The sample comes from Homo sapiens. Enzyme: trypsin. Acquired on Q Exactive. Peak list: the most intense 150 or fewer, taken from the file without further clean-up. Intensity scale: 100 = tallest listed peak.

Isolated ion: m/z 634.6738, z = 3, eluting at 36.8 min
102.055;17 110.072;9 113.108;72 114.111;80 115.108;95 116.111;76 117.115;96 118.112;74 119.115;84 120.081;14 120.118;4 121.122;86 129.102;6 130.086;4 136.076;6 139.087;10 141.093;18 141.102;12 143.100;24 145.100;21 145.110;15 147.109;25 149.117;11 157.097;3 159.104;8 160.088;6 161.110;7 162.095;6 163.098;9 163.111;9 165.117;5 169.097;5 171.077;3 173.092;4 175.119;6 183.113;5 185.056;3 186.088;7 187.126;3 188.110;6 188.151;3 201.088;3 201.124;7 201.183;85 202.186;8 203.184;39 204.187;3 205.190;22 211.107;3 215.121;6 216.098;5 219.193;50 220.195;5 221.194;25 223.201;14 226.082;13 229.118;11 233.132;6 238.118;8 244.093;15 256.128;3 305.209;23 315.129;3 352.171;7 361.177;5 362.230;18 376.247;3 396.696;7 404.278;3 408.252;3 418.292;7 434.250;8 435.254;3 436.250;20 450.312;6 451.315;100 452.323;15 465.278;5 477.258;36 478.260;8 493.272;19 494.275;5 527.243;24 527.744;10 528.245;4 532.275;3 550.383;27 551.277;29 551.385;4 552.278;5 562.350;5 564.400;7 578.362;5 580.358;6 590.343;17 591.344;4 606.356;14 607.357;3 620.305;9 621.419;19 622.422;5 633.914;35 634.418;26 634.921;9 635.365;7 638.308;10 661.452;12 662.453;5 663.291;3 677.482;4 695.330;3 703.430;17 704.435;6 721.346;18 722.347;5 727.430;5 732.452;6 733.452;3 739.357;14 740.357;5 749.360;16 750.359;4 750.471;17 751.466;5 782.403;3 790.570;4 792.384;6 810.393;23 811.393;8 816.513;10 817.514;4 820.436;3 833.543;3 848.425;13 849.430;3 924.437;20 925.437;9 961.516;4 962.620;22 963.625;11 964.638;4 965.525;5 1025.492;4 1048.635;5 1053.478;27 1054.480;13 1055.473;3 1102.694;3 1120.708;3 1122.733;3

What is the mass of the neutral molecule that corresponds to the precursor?
The neutral mass is 1901.000 Da, from (m/z − 1.00728) × 3.

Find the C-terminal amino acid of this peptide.
Lysine [K].

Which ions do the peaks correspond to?
y1 at 451.315, reporter at 117.115, reporter at 115.108, reporter at 121.122, reporter at 119.115, reporter at 114.111, reporter at 116.111, reporter at 118.112, reporter at 113.108, b2 at 551.277, b7 at 1053.478, y2 at 550.383, b5 at 810.393, tag ion at 305.209, b1 at 436.250, b6 at 924.437, y3 at 621.419, b4-H2O at 721.346, immonium E at 102.055, b4 at 739.357, b7 13C at 1054.480, b3 at 638.308, b6 13C at 925.437, b5 13C at 811.393, b5-H2O at 792.384, y4-H2O at 732.452, b2 13C at 552.278, b4 13C at 740.357, b4-H2O 13C at 722.347, y3 13C at 622.422, y2 13C at 551.385, reporter at 120.118, y4-H2O 13C at 733.452, a5 at 782.403, ANE internal at 315.129, a1 at 408.252

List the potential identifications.
[+304.2054]-MDSTANEVEAVK[+304.2054]
Chance of being right: 99%

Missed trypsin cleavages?
Count: 0.